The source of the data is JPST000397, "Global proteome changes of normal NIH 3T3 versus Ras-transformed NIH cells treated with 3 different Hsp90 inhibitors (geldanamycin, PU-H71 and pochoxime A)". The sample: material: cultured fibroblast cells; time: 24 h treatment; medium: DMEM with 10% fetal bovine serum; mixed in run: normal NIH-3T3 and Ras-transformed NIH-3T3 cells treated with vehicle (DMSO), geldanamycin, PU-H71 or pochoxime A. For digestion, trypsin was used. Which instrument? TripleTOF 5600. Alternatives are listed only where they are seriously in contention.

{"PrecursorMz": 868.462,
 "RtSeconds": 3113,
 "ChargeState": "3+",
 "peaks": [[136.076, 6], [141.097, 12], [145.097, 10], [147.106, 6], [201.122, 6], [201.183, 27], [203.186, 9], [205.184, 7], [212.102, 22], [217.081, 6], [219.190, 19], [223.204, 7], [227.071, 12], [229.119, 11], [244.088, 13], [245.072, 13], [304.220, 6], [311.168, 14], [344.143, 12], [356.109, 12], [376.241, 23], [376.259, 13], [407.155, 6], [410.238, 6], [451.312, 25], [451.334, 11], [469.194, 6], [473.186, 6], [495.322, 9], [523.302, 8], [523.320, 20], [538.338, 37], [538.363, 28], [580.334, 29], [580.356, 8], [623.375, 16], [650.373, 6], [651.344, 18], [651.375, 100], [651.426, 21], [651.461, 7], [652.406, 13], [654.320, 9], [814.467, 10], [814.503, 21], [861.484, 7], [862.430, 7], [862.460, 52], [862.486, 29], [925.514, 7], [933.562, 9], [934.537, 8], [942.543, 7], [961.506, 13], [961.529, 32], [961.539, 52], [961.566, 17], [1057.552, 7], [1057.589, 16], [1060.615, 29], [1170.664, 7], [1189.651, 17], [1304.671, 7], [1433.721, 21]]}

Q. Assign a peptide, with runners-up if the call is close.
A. [+304.2054]-AFGAPNVVEDEIDQYLSK[+304.2054]
How sure: firm, 99%

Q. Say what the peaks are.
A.
mz,ion
651.375,b4
961.539,b7
862.460,b6
1060.615,b8
580.334,b3
451.312,y1
212.102,int. PN
814.503,y4
1433.721,b11
651.426,y3
523.320,b2
1189.651,b9
1057.589,y6
311.168,int. PNV
344.143,int. VED
229.119,int. VE
495.322,a2
1304.671,b10
1170.664,y7
925.514,y5-NH3
942.543,y5
201.122,int. LS
410.238,int. PNVV
473.186,int. VEDE
407.155,int. DQY
136.076,Y immonium

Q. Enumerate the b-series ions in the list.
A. b2, b3, b4, b6, b7, b8, b9, b10 and b11.

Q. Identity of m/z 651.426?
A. The signal at m/z 651.426 is annotated y3: the last 3 residues (LSK), charge 1+.

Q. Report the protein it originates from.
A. Nuclear protein localization protein 4 homolog (Nploc4, P60670), residues 99 to 116.

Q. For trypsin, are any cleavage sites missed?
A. It has none.